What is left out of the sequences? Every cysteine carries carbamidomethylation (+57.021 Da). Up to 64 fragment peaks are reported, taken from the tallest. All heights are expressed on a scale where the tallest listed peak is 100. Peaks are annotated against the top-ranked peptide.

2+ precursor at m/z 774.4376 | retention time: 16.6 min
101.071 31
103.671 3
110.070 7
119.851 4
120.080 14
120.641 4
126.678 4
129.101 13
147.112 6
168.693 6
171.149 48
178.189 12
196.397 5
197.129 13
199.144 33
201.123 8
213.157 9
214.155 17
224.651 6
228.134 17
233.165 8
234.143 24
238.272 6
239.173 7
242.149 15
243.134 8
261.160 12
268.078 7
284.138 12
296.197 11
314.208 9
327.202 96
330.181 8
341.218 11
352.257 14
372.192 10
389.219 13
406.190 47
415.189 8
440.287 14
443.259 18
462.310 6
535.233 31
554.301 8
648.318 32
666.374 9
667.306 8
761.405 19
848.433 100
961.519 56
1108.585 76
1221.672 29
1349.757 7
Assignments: y(1) (147.112), y(2) (234.143), y(4) (406.190), y(5) (535.233), y(6) (648.318), y(7) (761.405), y(8) (848.433), y(9) (961.519), y(10) (1108.585), y(11) (1221.672), b(2) (199.144), b(3) (327.202), b(4) (440.287), y(1)-H2O (129.101), a(2) (171.149), internal IS (201.123), internal QL-CO (214.155), internal VQ (228.134), internal LF-CO (233.165), internal QL (242.149), internal LE (243.134), internal LF (261.160), internal ISL-H2O (296.197), internal ISL (314.208), internal VQL (341.218), internal QLF (389.219), immonium Q (101.071), immonium F (120.080)
Sequence: VVQLFISLLEGDSK [confident]
Mods: none | Molecular formula: C71H118N16O22 | Backbone bonds with an ion: 11 of 13 | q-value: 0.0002 | Neutral mass: 1546.861 Da | Order not shown by the fragments: G11-D12

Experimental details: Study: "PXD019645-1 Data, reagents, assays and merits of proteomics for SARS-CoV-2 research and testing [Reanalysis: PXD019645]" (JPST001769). The data also served to build spectral libraries for DIA and PRM assays of SARS-CoV-2 proteins. Proteins were digested with trypsin. Spectra from Orbitrap Fusion Lumos.